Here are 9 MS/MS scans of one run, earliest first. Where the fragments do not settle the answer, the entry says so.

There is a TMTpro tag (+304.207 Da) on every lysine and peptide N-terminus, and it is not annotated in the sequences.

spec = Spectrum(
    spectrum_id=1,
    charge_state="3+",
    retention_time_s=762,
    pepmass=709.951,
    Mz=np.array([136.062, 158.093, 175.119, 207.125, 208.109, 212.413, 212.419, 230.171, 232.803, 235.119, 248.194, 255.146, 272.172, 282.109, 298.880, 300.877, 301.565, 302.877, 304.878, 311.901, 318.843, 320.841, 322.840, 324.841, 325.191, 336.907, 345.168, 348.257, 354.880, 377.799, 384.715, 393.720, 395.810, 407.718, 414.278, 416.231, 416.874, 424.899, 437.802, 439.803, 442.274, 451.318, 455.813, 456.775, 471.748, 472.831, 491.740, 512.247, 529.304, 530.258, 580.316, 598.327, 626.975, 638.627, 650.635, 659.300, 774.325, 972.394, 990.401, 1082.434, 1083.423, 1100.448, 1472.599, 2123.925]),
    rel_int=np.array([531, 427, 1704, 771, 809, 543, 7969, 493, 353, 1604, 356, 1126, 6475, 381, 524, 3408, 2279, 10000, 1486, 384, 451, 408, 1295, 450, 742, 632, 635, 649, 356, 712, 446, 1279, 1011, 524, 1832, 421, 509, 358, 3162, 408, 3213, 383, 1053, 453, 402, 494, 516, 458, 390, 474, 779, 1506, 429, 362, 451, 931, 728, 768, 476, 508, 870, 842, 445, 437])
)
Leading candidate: HSS(ph)PHQS(ph)EDEEEPR
Reliability: fairly high, 95%
Ion assignments: 158.093 = y(1)-NH3+; 175.119 = y(1)+; 255.146 = y(2)-NH3+; 272.172 = y(2)+; 414.278 = a(1)+; 442.274 = b(1)+; 512.247 = y(4)-H2O+; 529.304 = b(2)+; 530.258 = y(4)+; 598.327 = b(3)-H3PO4+; 659.300 = y(5)+; 774.325 = y(6)+; 972.394 = y(8)-H3PO4+; 1100.448 = y(9)-H3PO4+

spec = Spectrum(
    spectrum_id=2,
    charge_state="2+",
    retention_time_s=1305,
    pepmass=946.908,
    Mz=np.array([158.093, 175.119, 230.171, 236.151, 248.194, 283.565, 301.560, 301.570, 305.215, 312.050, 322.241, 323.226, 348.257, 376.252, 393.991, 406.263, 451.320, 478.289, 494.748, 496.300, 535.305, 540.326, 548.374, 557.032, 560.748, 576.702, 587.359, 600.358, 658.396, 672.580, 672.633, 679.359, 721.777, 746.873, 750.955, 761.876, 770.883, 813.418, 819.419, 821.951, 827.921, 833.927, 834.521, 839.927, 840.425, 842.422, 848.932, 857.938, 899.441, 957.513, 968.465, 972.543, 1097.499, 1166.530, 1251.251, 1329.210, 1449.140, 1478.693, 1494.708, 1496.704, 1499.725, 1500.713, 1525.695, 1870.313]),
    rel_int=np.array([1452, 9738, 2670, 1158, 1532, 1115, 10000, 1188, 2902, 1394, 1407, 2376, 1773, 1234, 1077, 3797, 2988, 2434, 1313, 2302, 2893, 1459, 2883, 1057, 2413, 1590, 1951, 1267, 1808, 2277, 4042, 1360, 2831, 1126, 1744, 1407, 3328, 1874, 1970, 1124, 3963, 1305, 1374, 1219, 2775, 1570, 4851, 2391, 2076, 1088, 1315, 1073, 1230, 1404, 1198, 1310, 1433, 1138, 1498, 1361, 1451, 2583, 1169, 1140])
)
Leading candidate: TESGYGS(ph)ESS(ph)LRR
Reliability: low, 55%
Alternative assignments: TESGYGS(ph)ES(ph)SLRR (very low, 30%); TESGYGSES(ph)S(ph)LRR (very low, 10%)
Same sequence; the site is what is uncertain.
Ion assignments (best match): 158.093 = y(1)-NH3+; 175.119 = y(1)+; 305.215 = tag ion; 406.263 = b(1)+; 535.305 = b(2)+; 600.358 = y(5)-H3PO4+; 679.359 = b(4)+; 842.422 = b(5)+; 899.441 = b(6)+; 968.465 = b(7)-H3PO4+; 1097.499 = b(8)-H3PO4+

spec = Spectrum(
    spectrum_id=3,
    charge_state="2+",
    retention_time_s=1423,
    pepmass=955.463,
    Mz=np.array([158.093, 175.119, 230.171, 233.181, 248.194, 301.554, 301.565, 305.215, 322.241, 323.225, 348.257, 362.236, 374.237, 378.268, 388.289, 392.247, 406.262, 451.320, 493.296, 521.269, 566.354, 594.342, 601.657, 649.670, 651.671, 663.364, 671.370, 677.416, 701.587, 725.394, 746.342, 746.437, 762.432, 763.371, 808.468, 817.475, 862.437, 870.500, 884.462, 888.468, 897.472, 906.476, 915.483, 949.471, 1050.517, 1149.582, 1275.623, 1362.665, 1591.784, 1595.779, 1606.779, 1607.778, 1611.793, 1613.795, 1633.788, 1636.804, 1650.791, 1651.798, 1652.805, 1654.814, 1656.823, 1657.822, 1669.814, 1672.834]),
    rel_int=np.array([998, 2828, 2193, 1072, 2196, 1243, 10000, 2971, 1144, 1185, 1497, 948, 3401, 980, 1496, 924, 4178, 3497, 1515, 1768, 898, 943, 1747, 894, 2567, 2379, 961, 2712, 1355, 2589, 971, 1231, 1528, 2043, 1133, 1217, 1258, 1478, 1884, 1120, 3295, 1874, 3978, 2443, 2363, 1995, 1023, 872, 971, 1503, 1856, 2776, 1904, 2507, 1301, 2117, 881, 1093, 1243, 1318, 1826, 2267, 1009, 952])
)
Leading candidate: TSTS(ph)VTSVNQASTSR
Reliability: high, 98%
Ion assignments: 158.093 = y(1)-NH3+; 175.119 = y(1)+; 305.215 = tag ion; 378.268 = a(1)+; 406.262 = b(1)+; 493.296 = b(2)+; 521.269 = y(5)+; 566.354 = a(3)+; 594.342 = b(3)+; 663.364 = b(4)-H3PO4+; 746.342 = y(7)-NH3+; 762.432 = b(5)-H3PO4+; 763.371 = y(7)+; 862.437 = y(8)+; 906.476 = precursor-H3PO4++; 949.471 = y(9)+; 1050.517 = y(10)+; 1149.582 = y(11)+

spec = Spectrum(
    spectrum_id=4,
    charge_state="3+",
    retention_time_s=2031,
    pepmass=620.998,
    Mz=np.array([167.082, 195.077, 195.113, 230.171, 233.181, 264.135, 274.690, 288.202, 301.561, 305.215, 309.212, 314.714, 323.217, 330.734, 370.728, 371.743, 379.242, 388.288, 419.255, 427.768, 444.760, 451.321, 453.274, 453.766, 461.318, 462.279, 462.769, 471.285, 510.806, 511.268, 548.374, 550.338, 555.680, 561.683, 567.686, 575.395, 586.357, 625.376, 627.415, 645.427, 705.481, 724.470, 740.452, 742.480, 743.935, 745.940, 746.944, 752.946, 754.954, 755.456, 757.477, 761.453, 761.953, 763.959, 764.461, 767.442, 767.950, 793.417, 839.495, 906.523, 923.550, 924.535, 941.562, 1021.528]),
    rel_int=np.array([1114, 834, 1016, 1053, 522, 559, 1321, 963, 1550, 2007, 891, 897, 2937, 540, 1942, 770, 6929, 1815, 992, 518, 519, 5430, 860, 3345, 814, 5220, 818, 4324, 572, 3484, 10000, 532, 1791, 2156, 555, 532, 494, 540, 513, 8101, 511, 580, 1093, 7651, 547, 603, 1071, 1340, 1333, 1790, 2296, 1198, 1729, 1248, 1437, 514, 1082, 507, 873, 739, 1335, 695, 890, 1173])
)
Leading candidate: RRAS(ph)PS(ph)PPPK
Reliability: high, 99%
Ion assignments: 195.113 = int(PP); 274.690 = y(2)++; 305.215 = tag ion; 309.212 = b(2)++; 323.217 = y(3)++; 371.743 = y(4)++; 379.242 = b(4)-H3PO4++; 427.768 = b(5)-H3PO4++; 451.321 = y(1)+; 461.318 = b(1)+; 511.268 = b(6)-H3PO4++; 548.374 = y(2)+; 627.415 = y(3)-H2O+; 645.427 = y(3)+; 724.470 = y(4)-H2O+; 742.480 = y(4)+; 757.477 = b(4)-H3PO4+; 1021.528 = b(6)-H3PO4+

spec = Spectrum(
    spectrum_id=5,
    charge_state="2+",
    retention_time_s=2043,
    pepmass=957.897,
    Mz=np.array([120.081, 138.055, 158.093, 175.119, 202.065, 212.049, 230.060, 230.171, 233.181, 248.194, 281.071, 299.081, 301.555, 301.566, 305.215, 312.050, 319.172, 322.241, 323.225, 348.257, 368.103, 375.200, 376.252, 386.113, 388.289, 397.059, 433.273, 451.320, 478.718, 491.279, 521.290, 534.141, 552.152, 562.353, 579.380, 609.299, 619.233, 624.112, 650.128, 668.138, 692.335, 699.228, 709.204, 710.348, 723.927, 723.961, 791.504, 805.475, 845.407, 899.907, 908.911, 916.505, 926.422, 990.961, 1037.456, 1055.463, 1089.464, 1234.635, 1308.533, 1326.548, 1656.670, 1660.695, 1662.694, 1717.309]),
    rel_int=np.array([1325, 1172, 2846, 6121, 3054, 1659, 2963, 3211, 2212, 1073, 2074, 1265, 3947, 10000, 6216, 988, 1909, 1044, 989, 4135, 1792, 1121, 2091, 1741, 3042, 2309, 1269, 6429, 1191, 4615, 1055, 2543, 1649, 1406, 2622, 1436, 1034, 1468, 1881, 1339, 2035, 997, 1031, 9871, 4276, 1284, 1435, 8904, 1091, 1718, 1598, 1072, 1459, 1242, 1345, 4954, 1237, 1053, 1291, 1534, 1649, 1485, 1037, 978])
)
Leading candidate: ADSS(ph)DETDTSFAER
Reliability: low, 55%
Alternative assignments: ADS(ph)SDETDTSFAER (low, 45%)
Same sequence; the site is what is uncertain.
Ion assignments (best match): 120.081 = immonium F; 158.093 = y(1)-NH3+; 175.119 = y(1)+; 305.215 = tag ion; 348.257 = a(1)+; 375.200 = y(3)+; 376.252 = b(1)+; 491.279 = b(2)+; 609.299 = y(5)+; 692.335 = y(6)-H2O+; 710.348 = y(6)+; 908.911 = precursor-H3PO4++; 926.422 = y(8)+; 1037.456 = y(9)-H2O+; 1055.463 = y(9)+; 1326.548 = y(12)-H3PO4+

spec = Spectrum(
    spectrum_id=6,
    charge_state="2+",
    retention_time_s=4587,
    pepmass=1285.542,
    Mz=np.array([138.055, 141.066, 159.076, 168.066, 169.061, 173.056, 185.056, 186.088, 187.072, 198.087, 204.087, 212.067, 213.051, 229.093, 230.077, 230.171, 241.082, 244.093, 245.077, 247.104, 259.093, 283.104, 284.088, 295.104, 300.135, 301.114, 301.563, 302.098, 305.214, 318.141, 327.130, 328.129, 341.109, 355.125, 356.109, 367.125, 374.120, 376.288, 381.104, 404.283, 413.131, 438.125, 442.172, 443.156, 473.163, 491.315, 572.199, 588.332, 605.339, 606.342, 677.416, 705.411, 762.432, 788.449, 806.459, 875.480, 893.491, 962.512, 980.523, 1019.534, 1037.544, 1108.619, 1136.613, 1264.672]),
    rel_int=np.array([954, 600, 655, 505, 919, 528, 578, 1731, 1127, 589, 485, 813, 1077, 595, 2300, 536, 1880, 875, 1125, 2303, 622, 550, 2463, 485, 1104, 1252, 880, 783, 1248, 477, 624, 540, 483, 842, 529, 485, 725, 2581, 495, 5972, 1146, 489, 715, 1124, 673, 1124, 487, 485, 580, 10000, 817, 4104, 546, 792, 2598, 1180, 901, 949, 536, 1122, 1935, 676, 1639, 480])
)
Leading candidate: VSDVTSSGVQS(ph)FDEEEGDANN
Reliability: high, 99%
Ion assignments: 159.076 = int(EG-CO); 169.061 = int(EG-H2O); 173.056 = int(GD); 186.088 = int(AN); 187.072 = int(EG); 229.093 = y(2)-H2O+; 230.077 = y(2)-NH3+; 241.082 = int(EE-H2O); 244.093 = int(GDA); 245.077 = int(DE); 247.104 = y(2)+; 259.093 = int(EE); 284.088 = int(EGD-H2O); 301.114 = y(3)-NH3+; 302.098 = int(EGD); 305.214 = tag ion; 318.141 = y(3)+; 356.109 = int(DEE-H2O); 374.120 = int(DEE); 376.288 = a(1)+; 404.283 = b(1)+; 473.163 = y(5)-NH3+; 491.315 = b(2)+; 588.332 = b(3)-H2O+; 606.342 = b(3)+; 677.416 = a(4)+; 705.411 = b(4)+; 788.449 = b(5)-H2O+; 806.459 = b(5)+; 875.480 = b(6)-H2O+; 893.491 = b(6)+; 962.512 = b(7)-H2O+; 980.523 = b(7)+; 1019.534 = b(8)-H2O+; 1037.544 = b(8)+; 1108.619 = a(9)+; 1136.613 = b(9)+; 1264.672 = b(10)+

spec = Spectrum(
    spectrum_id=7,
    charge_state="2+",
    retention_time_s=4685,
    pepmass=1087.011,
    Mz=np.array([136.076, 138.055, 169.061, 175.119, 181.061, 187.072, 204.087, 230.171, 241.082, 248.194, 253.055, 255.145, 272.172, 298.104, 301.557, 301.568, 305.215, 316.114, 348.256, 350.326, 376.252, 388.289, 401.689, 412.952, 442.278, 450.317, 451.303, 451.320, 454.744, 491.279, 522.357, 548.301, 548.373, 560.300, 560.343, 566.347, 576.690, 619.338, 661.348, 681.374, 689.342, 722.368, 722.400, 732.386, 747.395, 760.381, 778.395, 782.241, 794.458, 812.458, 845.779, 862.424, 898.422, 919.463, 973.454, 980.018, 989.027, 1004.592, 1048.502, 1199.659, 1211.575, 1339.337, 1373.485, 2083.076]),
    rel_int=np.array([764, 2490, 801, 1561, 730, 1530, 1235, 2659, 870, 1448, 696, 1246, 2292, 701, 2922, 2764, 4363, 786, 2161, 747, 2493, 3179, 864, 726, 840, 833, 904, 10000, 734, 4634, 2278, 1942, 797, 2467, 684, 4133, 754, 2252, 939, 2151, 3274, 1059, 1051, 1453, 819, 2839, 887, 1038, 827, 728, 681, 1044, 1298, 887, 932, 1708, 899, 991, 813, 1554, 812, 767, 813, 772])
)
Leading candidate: ADS(ph)EASS(ph)GPLLDDK
Reliability: low, 50%
Alternative assignments: ADS(ph)EAS(ph)SGPLLDDK (very low, 35%)
Same sequence; the site is what is uncertain.
Ion assignments (best match): 305.215 = tag ion; 348.256 = a(1)+; 376.252 = b(1)+; 451.320 = y(1)+; 491.279 = b(2)+; 560.300 = b(3)-H3PO4+; 566.347 = y(2)+; 681.374 = y(3)+; 689.342 = b(4)-H3PO4+; 760.381 = b(5)-H3PO4+; 794.458 = y(4)+; 1004.592 = y(6)+

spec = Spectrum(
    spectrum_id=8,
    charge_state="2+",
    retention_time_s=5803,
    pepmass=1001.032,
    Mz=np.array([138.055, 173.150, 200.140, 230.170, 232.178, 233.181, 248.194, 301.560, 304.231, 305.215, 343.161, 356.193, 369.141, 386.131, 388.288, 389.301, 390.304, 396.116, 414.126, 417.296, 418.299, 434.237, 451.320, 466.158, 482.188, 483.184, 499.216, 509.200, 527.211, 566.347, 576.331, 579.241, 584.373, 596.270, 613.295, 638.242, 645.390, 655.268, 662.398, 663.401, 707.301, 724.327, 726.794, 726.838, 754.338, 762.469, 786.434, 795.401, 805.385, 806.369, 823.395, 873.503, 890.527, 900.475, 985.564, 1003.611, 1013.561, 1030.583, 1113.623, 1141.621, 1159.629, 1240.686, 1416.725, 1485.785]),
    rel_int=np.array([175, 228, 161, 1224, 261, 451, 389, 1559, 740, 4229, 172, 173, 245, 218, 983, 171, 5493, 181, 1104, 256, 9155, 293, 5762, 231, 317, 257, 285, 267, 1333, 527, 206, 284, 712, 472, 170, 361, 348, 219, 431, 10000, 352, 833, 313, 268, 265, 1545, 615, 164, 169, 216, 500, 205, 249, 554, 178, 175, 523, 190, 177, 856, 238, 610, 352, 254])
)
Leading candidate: LPS(ph)SDNLQVPDK
Reliability: low, 60%
Alternative assignments: LPSS(ph)DNLQVPDK (very low, 35%)
Same sequence; the site is what is uncertain.
Ion assignments (best match): 305.215 = tag ion; 343.161 = int(DNL); 356.193 = int(NLQ); 390.304 = a(1)+; 418.299 = b(1)+; 451.320 = y(1)+; 566.347 = y(2)+; 584.373 = b(3)-H3PO4+; 645.390 = y(3)-H2O+; 663.401 = y(3)+; 762.469 = y(4)+; 786.434 = b(5)-H3PO4+; 873.503 = y(5)-NH3+; 890.527 = y(5)+; 900.475 = b(6)-H3PO4+; 1003.611 = y(6)+; 1013.561 = b(7)-H3PO4+; 1141.621 = b(8)-H3PO4+; 1240.686 = b(9)-H3PO4+; 1485.785 = y(11)-H3PO4+

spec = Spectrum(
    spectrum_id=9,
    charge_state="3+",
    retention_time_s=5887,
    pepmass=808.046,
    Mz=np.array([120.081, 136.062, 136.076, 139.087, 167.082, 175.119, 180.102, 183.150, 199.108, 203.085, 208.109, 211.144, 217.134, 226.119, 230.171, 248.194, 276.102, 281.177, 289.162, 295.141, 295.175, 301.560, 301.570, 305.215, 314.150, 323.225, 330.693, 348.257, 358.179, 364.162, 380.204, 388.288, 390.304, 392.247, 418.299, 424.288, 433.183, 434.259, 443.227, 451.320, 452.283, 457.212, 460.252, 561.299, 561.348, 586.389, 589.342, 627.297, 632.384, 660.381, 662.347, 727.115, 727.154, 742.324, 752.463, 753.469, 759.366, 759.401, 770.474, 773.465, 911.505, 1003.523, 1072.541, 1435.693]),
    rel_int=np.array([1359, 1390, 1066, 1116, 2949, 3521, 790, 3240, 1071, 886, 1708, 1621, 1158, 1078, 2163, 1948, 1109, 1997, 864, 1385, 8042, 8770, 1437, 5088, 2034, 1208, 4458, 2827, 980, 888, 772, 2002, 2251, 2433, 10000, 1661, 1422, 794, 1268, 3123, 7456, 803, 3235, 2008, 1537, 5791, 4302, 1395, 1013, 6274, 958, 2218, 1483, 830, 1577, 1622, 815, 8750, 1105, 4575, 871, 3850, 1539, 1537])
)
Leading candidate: FHALSS(ph)PQS(ph)PFPTTPTSR
Reliability: fairly high, 85%
Alternative assignments: FHALS(ph)SPQS(ph)PFPTTPTSR (very low, 15%)
Same sequence; the site is what is uncertain.
Ion assignments (best match): 120.081 = immonium F; 175.119 = y(1)+; 199.108 = int(PT); 226.119 = int(PQ); 295.175 = b(2)++; 305.215 = tag ion; 330.693 = b(3)++; 380.204 = y(7)++; 424.288 = a(1)+; 443.227 = y(4)-NH3+; 452.283 = b(1)+; 460.252 = y(4)+; 561.299 = y(5)+; 561.348 = a(2)+; 589.342 = b(2)+; 632.384 = a(3)+; 660.381 = b(3)+; 662.347 = y(6)+; 759.401 = y(7)+; 773.465 = b(4)+; 1003.523 = y(9)+; 1072.541 = y(10)-H3PO4+

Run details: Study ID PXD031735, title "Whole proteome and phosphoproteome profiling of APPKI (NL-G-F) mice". Derived from Mus musculus. Peptides were generated by digestion with trypsin. Mass spectrometer Q Exactive HF, fragmentation HCD.